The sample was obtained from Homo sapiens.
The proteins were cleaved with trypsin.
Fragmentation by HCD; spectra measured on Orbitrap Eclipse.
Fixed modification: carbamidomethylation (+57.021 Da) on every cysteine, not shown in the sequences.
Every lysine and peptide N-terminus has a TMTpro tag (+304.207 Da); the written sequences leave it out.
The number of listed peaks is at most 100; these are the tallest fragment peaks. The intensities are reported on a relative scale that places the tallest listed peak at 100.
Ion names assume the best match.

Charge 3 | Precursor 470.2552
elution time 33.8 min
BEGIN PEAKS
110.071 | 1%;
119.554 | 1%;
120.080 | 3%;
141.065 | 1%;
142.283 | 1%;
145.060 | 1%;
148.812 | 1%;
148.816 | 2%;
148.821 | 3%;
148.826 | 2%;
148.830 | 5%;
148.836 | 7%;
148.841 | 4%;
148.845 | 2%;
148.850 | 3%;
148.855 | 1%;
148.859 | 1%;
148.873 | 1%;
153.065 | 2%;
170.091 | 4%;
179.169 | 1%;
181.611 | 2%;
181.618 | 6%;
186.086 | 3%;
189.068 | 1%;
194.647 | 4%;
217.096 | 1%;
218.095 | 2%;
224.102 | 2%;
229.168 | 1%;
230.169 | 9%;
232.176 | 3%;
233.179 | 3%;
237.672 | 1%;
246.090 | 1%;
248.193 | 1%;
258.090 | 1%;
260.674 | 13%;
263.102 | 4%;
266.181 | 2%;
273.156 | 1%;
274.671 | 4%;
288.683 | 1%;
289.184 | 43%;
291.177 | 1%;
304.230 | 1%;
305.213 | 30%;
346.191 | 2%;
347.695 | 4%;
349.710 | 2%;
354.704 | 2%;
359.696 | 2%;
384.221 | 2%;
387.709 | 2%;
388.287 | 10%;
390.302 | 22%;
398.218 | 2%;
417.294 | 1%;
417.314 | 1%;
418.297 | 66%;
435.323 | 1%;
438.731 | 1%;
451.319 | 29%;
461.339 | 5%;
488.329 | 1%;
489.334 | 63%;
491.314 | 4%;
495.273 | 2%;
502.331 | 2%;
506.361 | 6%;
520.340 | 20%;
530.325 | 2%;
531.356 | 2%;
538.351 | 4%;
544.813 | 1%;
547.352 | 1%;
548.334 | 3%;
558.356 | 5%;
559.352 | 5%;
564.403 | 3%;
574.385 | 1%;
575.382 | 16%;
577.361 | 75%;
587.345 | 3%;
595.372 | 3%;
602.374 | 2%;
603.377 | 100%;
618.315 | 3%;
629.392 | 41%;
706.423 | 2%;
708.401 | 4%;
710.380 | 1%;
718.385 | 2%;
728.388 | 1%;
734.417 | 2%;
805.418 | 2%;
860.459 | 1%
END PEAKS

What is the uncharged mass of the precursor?
With 1.00728 as the proton mass, (m/z − 1.00728) × 3 = 1407.744 Da.

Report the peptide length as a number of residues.
The peptide has 7 residues.

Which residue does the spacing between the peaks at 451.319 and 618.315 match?
Taking the difference yields 166.996, in agreement with serine (S) with phosphorylation, residue mass 166.998.

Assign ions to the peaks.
{"451.319": "y1 +K", "618.315": "y2 +S(ph)", "418.297": "b1 +L", "489.334": "b2 +A", "603.377": "b3 +N", "734.417": "b4 +M", "520.340": "y2-H3PO4", "260.674": "y2-H3PO4++", "577.361": "y3-H3PO4", "289.184": "y3-H3PO4++", "708.401": "y4-H3PO4", "354.704": "y4-H3PO4++", "860.459": "b6-H3PO4", "390.302": "a1", "461.339": "a2", "575.382": "a3", "706.423": "a4", "186.086": "int(AN)", "189.068": "int(MG)", "218.095": "int(NM-CO)", "246.090": "int(NM)", "305.213": "whole tag"}

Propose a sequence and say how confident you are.
- LANMGS(ph)K (almost certain, 99%)

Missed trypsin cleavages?
No missed cleavages.